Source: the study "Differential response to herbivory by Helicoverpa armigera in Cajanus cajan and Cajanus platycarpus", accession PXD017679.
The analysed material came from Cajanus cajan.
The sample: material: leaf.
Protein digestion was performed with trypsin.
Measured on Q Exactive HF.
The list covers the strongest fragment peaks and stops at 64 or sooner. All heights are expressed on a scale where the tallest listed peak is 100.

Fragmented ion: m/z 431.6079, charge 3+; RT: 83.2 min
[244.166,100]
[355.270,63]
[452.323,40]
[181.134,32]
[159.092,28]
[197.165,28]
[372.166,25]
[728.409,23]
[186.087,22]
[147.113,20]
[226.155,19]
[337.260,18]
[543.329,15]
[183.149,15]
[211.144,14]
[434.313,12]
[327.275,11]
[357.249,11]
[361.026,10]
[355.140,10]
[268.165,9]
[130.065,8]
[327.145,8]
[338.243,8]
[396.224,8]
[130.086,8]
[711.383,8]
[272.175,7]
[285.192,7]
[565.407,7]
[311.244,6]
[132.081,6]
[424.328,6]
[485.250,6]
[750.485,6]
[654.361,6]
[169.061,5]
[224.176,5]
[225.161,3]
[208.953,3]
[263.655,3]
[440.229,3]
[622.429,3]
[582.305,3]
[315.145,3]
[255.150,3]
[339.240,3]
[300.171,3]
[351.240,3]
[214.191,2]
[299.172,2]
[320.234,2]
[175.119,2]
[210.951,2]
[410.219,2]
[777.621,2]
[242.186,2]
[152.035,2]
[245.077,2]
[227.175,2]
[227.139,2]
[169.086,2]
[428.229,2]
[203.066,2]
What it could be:
#1 KIIPLGQWLPK (99%)
Modified residues: none; Calculated mass: 1291.8016 Da; Bond coverage: 9 of 10; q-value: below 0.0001; From protein: Gamma carbonic anhydrase-like 2, mitochondrial (KK1_033351, A0A151RRH1); Protein's organism: Cajanus cajan; Neutral mass: 1291.802 Da; Residues the ladder does not order: K1-I2
What each peak is: 130.086 y1-NH3, 147.113 y1, 159.092 imm W, 183.149 IP-CO internal, 186.087 GQ internal, 211.144 IP internal, 214.191 a2, 224.176 b2-H2O, 225.161 b2-NH3, 226.155 y2-H2O, 227.139 y2-NH3, 227.175 II internal, 242.186 b2, 244.166 y2, 263.655 y4-NH3^2, 268.165 PLG internal, 272.175 WL-CO internal, 299.172 LGQ internal, 300.171 WL internal, 315.145 QW internal, 327.275 a3, 337.260 b3-H2O, 338.243 b3-NH3, 339.240 y3-H2O, 355.270 b3, 357.249 y3, 372.166 GQW internal, 396.224 PLGQ internal, 424.328 a4, 428.229 QWL internal, 434.313 b4-H2O, 452.323 b4, 485.250 LGQW internal, 543.329 y4, 565.407 b5, 582.305 PLGQW internal, 622.429 b6, 654.361 y5-NH3, 711.383 y6-NH3, 728.409 y6, 750.485 b7